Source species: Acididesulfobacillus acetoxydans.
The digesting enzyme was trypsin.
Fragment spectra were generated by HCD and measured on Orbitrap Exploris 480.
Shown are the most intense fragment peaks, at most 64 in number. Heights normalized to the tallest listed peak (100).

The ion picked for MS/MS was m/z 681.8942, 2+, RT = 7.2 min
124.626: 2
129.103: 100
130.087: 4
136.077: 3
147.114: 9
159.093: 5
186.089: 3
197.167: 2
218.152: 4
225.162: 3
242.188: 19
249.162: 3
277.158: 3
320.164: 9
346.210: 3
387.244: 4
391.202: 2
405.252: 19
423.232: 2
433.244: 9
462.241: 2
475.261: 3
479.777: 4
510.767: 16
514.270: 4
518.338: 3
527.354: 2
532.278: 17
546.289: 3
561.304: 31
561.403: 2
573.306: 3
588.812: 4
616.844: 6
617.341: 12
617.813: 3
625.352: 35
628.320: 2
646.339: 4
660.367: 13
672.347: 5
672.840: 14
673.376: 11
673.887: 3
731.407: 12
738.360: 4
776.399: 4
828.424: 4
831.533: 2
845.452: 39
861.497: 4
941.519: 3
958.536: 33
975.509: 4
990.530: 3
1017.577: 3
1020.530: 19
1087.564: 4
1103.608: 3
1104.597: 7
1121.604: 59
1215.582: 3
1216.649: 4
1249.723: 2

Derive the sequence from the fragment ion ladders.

Precursor m/z = 681.8942, charge = 2+, neutral mass = 1361.774 Da.

y series (read from the C-terminus; start 19.018, water plus a proton):
y1 147.114: +128.096 = K
y2 218.152: +71.038 = A
y3 346.210: +128.058 = Q
y ion 532.278: +186.068 = a gap that could be W, or A + D, or E + G
y ion 660.367: +128.089 = K
y ion 731.407: +71.040 = A
y ion 845.452: +114.045 = N
y ion 958.536: +113.084 = L/I
y ion 1121.604: +163.068 = Y
Spacing between the final y ion and MH+: 241.18 = a gap that could be K + L/I

Here is the b series, read from the N-terminus and starting from a proton (1.007):
b2 242.188: +241.181 = a gap that could be K + L/I
b3 405.252: +163.064 = Y
b4 518.338: +113.086 = L/I
b ion 1017.577: +499.239 = a stretch that the mass alone does not identify
The gap from the last b ion to the whole peptide (MH+, less water) is 327.19, which corresponds to a stretch that the mass alone does not identify

That gives <gap 241.181>YLNAK<gap 186.068>QAK; these steps do not settle the rest. Mass does not tell L from I, so L stands for either.

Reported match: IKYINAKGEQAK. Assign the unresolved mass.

241.181: IK, 241.179 by calculation
186.068: GE, 186.064 by calculation
The whole peptide comes to 1361.767 Da, against 1361.774 measured.

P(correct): 99%
Fragment ions: 129.103: y1-H2O, 130.087: y1-NH3, 136.077: imm Y, 147.114: y1, 186.089: int NA, 218.152: y2, 225.162: b2-NH3, 242.188: b2, 249.162: int YI-CO, 277.158: int YI, 346.210: y3, 387.244: b3-H2O, 391.202: int YIN, 405.252: b3, 423.232: y8++, 462.241: int YINA, 479.777: y9++, 514.270: y5-H2O, 518.338: b4, 532.278: y5, 561.304: y10++, 616.844: y11-NH3++, 625.352: y11++, 660.367: y6, 673.376: parent-NH3++, 731.407: y7, 828.424: y8-NH3, 845.452: y8, 941.519: y9-NH3, 958.536: y9, 1017.577: b9, 1121.604: y10